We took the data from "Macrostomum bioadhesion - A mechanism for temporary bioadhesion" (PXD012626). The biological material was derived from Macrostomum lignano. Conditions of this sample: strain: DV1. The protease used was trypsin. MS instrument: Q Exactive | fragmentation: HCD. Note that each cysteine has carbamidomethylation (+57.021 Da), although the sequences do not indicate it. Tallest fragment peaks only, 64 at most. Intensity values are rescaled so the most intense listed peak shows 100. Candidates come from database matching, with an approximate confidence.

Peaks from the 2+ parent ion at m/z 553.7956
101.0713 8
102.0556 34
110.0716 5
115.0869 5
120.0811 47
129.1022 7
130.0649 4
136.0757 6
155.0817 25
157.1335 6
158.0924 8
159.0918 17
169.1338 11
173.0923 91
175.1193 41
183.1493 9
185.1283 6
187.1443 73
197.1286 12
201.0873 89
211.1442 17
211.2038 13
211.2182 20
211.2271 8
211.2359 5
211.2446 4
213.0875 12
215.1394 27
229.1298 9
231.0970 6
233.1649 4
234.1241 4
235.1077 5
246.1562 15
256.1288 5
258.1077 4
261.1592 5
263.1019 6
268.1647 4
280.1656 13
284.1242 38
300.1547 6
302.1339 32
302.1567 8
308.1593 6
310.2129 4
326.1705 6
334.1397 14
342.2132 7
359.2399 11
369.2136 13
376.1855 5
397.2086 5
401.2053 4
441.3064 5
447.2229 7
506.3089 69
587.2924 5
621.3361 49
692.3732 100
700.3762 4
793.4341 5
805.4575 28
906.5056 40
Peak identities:
m/z 692.3732: y6
m/z 173.0923: a2
m/z 201.0873: b2
m/z 187.1443: internal-TL-28
m/z 506.3089: y4
m/z 621.3361: y5
m/z 120.0811: Imm-F
m/z 175.1193: y1
m/z 906.5056: y8
m/z 284.1242: b3-18
m/z 102.0556: Imm-E
m/z 302.1339: b3
m/z 805.4575: y7
m/z 215.1394: internal-TL
m/z 246.1562: y2
m/z 334.1397: internal-ADF
m/z 197.1286: internal-TL-18
m/z 213.0875: internal-ET-18
m/z 359.2399: y3
m/z 229.1298: y2-17
m/z 158.0924: y1-17
m/z 447.2229: internal-LADF
m/z 342.2132: y3-17
m/z 300.1547: internal-LAD
m/z 263.1019: internal-DF
m/z 185.1283: internal-LA
m/z 157.1335: internal-LA-28
m/z 231.0970: internal-ET
m/z 397.2086: b4-18
m/z 376.1855: internal-DFL
m/z 261.1592: internal-FL
m/z 235.1077: internal-DF-28
m/z 233.1649: internal-FL-28
m/z 401.2053: internal-TLAD
Top hit: AETLADFLAR (confidence 0.99)
Modified residues: none
Chemical formula: C49H79N13O16
Share of listed intensity explained: 78%
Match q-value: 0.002